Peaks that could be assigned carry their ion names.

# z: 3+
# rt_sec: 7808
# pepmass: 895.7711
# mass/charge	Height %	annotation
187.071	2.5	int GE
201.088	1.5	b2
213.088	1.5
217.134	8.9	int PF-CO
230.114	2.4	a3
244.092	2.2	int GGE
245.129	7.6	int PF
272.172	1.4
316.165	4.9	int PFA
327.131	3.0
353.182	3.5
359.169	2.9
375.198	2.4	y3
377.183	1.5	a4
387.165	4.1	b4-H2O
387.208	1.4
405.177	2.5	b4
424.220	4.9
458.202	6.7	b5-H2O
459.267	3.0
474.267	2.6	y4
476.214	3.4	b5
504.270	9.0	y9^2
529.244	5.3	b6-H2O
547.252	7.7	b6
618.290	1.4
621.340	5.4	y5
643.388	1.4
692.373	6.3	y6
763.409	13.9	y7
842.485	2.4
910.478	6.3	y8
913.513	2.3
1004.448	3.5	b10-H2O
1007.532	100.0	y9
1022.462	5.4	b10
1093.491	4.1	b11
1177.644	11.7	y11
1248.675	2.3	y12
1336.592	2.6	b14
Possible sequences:
1. EAGFAAFDNVAGGETAGIPFAAFVAER (confident)
Bond coverage: 16 of 26; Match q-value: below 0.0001; Protein: Orotate phosphoribosyltransferase (pyrE, A1BAI8); Observed mass: 2684.291 Da

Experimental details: Origin (species): Paracoccus denitrificans PD1222. Experimental condition: strain: PD1222; material: cells; time: mid-exponential phase; extract: SDS lysate, tryptic peptides (SP3). Peptides were produced with trypsin as the protease. The instrument in this experiment was Q Exactive.